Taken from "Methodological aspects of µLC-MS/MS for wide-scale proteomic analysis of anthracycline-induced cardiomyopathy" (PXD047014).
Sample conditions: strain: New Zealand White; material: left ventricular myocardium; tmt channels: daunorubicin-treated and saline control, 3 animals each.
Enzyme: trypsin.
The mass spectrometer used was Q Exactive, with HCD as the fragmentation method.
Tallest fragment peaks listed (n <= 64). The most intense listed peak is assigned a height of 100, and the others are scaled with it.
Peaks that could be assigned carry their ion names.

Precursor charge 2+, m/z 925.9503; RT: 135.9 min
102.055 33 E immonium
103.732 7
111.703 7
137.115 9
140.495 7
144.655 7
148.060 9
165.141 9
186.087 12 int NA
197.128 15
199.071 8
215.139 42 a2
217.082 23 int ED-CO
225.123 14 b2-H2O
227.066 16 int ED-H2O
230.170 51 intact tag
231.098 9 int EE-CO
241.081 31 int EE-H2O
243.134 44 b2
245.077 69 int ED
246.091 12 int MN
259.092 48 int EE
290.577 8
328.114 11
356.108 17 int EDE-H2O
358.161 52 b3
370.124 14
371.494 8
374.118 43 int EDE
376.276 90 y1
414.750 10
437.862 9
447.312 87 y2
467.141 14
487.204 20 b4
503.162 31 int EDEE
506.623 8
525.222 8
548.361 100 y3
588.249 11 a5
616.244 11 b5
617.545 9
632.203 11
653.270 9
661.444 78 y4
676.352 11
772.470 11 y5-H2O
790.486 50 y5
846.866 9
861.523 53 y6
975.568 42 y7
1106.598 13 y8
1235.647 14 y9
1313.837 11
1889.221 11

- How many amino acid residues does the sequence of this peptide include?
  The peptide has 14 residues.

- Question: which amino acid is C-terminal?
  It is lysine (K).

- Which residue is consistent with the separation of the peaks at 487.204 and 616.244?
  The peaks are 129.040 apart, matching glutamate (E) with residue mass 129.043.

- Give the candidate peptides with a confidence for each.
  #1 LEDEEEMNAELTAK(tmt) | 0.99

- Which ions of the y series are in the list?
  y1, y2, y3, y4, y5, y6, y7, y8 and y9.

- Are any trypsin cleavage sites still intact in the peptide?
  The peptide contains none.